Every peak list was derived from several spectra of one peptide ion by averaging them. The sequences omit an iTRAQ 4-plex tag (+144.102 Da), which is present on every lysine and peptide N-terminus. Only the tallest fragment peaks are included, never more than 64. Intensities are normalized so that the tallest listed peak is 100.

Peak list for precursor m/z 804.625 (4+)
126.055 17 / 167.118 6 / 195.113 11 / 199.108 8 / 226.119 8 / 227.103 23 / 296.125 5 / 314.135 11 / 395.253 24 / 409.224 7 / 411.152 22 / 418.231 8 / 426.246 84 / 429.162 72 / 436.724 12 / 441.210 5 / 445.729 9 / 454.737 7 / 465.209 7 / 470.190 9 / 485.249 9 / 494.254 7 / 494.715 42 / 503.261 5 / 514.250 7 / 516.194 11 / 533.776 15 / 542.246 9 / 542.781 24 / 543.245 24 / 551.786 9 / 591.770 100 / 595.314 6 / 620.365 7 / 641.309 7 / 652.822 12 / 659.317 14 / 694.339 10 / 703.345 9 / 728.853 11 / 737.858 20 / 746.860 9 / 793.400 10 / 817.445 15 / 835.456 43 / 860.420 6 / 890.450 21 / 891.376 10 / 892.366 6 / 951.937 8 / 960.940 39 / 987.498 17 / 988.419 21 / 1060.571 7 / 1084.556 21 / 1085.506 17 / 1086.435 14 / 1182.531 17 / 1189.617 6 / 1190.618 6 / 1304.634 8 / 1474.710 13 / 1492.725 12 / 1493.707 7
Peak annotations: y4 426.246, y8 891.376, y9 +P 988.419, y9++ 494.715, y10++ +P 543.245, y11 +P 1182.531, y11++ 591.770, b2 +IH 395.253, b4 +PQ 620.365, b6 +SQ 835.456, b6++ 418.231, b8 +PQ 1060.571, b9 +E 1189.617, b9++ 595.314, b10 +D 1304.634, b10++ 652.822, b11++ +T 703.345, b12 +S 1492.725, b12++ 746.860, b16++ 960.940, y4-NH3 409.224, y8-H3PO4 793.400, y9-H3PO4 890.450, y9-H3PO4++ 445.729, y10-H3PO4 987.498, y10-H3PO4++ 494.254, y11-H3PO4 1084.556, y11-H3PO4++ 542.781, b6-H2O 817.445, b11-H2O++ 694.339, b12-H2O 1474.710, b12-H2O++ 737.858, b16-H2O++ 951.937, internal PP-CO 167.118, internal PP 195.113, internal PE-CO 199.108, internal PQ 226.119, internal PE 227.103, internal SPE-H2O 296.125, internal SPE 314.135, internal PESD 429.162, internal PQSQ 441.210, internal PQED 470.190, internal PPPPN 503.261, internal PESDI 542.246, y8 isotope 892.366, b9 isotope 1190.618, b12 isotope 1493.707
Best hit: IHPQSQPQEDTSPESDIPPPPNSS[Phospho]PPGR
Match confidence: 0.80
Lower-ranked matches: IHPQSQPQEDTSPESDIPPPPNS[Phospho]SPPGR (prob. 0.20)
Positional isomers that this scan does not fully resolve.
Species: Mus musculus

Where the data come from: Species sampled: Mus musculus. The method of fragmentation was HCD.